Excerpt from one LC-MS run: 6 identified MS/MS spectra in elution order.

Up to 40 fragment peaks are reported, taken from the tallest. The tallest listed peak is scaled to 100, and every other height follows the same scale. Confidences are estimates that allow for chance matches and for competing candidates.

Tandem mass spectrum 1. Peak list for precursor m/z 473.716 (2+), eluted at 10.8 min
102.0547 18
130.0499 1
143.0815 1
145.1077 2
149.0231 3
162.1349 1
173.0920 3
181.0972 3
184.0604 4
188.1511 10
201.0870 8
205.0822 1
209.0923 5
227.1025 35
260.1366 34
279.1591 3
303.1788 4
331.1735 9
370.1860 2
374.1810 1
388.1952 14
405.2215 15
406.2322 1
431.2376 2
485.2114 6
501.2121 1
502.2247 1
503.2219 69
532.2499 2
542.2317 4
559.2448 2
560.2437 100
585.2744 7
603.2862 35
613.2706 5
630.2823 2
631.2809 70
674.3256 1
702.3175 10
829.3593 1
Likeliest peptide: [iTRAQ4plex]-DAGDGAAEP
Certainty: firm
Bond coverage: 7 of 8
Organism: Homo sapiens
Measured neutral mass: 945.417 Da
Peak assignments:
b1 +[iTRAQ4plex]-D: 260.14
b2 +A: 331.17
b3 +G: 388.20
b4 +D: 503.22
b5 +G: 560.24
b6 +A: 631.28
b7 +A: 702.32
y2-H2O: 227.10
b3-H2O: 370.19
b4-H2O: 485.21
b5-H2O: 542.23
b6-H2O: 613.27
a2: 303.18
a5: 532.25
a6: 603.29
a7: 674.33
int(AA): 143.08
int(AE-CO): 173.09
int(AE): 201.09
immonium E: 102.05
intact tag: 145.11

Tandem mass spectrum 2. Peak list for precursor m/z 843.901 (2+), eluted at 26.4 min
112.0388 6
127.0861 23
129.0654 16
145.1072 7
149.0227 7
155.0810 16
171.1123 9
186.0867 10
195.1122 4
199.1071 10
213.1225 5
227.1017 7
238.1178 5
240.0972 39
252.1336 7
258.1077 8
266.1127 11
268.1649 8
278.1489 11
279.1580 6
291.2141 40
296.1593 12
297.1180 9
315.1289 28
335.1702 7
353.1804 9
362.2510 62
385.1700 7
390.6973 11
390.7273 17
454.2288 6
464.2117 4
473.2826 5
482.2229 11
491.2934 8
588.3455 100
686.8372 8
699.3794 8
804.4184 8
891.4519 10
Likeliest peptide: [Acetyl]-SQGPPTGESSEPEAK[iTRAQ4plex]
Certainty: firm
Bond coverage: 8 of 14
Organism: Homo sapiens
Measured neutral mass: 1685.787 Da
Peak assignments:
y1 +K[iTRAQ4plex]: 291.21
y2 +A: 362.25
y3 +E: 491.29
y4 +P: 588.35
y6 +SE: 804.42
y7 +S: 891.45
y12++: 686.84
b2 +[Acetyl]-SQ: 258.11
b3 +G: 315.13
y3-H2O: 473.28
y5-H2O: 699.38
b2-H2O: 240.10
b3-H2O: 297.12
int(GP-CO): 127.09
int(GP): 155.08
int(PT-CO): 171.11
int(QG): 186.09
int(PP): 195.11
int(PT): 199.11
int(EP): 227.10
int(GPP): 252.13
int(PPT-H2O): 278.15
int(PPT): 296.16
int(GPPT): 353.18
int(PTGE): 385.17
int(PPTGE): 482.22
intact tag: 145.11

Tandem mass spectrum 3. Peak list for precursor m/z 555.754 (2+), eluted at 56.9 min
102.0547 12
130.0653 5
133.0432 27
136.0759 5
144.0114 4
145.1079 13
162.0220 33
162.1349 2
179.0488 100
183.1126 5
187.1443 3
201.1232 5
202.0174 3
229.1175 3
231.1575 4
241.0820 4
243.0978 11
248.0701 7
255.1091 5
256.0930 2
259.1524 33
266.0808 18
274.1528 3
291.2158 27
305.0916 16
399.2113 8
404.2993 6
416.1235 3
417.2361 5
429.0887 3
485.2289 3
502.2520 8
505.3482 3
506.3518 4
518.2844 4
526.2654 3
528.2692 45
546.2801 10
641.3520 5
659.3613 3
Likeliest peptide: [iTRAQ4plex]-NWTLEGSC[Carbamidomethyl]
Certainty: firm
Bond coverage: 5 of 7
Organism: Homo sapiens
Measured neutral mass: 1109.493 Da
Peak assignments:
y1 +C[Carbamidomethyl]: 179.05
y2 +S: 266.08
b1 +[iTRAQ4plex]-N: 259.15
b3 +WT: 546.28
b4 +L: 659.36
y2-H2O: 248.07
y3-H2O: 305.09
b3-H2O: 528.27
b4-H2O: 641.35
a1: 231.16
a2: 417.24
a3: 518.28
immonium E: 102.05
immonium C(cam): 133.04
intact tag: 145.11

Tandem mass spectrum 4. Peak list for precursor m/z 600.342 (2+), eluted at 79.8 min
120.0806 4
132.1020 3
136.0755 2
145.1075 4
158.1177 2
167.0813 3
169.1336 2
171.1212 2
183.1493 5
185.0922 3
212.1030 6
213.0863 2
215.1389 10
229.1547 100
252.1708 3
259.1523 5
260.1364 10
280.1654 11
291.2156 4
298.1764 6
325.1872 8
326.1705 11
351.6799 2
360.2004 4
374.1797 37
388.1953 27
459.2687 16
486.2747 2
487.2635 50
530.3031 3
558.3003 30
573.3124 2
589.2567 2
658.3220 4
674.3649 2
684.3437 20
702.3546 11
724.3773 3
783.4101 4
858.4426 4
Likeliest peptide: [iTRAQ4plex]-DQVNTVGIPI
Certainty: firm
Bond coverage: 7 of 9
Organism: Homo sapiens
Measured neutral mass: 1198.669 Da
Peak assignments:
y1 +I: 132.10
y2 +P: 229.15
b1 +[iTRAQ4plex]-D: 260.14
b2 +Q: 388.20
b3 +V: 487.26
b5 +NT: 702.35
b7 +VG: 858.44
b5-H2O: 684.34
b6-H2O: 783.41
a2: 360.20
a3: 459.27

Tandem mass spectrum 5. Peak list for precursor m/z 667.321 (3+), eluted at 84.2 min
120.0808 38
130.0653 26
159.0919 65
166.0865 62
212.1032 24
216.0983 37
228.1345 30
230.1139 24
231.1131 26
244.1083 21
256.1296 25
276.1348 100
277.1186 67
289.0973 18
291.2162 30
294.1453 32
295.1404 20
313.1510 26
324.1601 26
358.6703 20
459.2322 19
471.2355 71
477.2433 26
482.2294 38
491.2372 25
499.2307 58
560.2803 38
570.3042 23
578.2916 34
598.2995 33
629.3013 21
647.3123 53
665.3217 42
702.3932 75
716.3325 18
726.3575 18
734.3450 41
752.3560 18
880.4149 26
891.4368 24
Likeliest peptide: [iTRAQ4plex]-STGSTSSQTQPGTGWVQF
Certainty: good
Bond coverage: 8 of 17
Organism: Homo sapiens
Measured neutral mass: 1998.941 Da
Peak assignments:
y1 +F: 166.09
y2 +Q: 294.15
y8: 891.44
b4: 477.24
b5 +T: 578.29
b6 +S: 665.32
b7 +S: 752.36
b8 +Q: 880.41
y2-H2O: 276.13
y2-NH3: 277.12
b4-H2O: 459.23
b5-H2O: 560.28
b6-H2O: 647.31
b7-H2O: 734.35
int(QT-H2O): 212.10
int(SQ): 216.10
int(VQ): 228.13
int(QT): 230.11
int(GW): 244.11
int(PGT): 256.13
int(PGTG): 313.15
int(GWVQ): 471.24
int(PGTGW): 499.23
int(PGTGWV): 598.30
immonium F: 120.08
immonium W: 159.09

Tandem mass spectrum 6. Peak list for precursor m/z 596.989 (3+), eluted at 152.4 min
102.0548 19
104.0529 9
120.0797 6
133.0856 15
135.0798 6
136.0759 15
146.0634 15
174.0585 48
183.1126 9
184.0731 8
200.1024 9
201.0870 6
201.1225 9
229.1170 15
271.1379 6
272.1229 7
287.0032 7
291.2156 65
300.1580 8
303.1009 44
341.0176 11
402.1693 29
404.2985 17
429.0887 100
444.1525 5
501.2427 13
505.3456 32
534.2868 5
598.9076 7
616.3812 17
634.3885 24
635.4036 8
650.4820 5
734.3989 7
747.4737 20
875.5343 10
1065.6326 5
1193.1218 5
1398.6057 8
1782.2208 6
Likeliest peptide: [Acetyl]-MEVVEAAAAQLETLK[iTRAQ4plex]
Certainty: firm
Bond coverage: 10 of 14
Organism: Homo sapiens
Measured neutral mass: 1787.945 Da
Peak assignments:
y1 +K[iTRAQ4plex]: 291.22
y2 +L: 404.30
y3 +T: 505.35
y4 +E: 634.39
y5 +L: 747.47
y6 +Q: 875.53
b1 +[Acetyl]-M: 174.06
b2 +E: 303.10
b3 +V: 402.17
b4 +V: 501.24
y4-H2O: 616.38
a1: 146.06
int(AQ): 200.10
int(EA): 201.09
int(EV-CO): 201.12
int(EV): 229.12
int(AAQ): 271.14
int(EAA): 272.12
int(VEA): 300.16
immonium E: 102.05
immonium M: 104.05

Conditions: The sample was obtained from Homo sapiens. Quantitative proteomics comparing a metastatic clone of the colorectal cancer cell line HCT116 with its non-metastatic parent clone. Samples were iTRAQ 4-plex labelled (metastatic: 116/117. The sample: strain: HCT116; material: cells; health: colorectal cancer; itraq mix: metastatic clone (116, 117) vs non-metastatic parent clone (114, 115). Proteins were cut into peptides with trypsin. Acquisition instrument: LTQ Orbitrap Velos.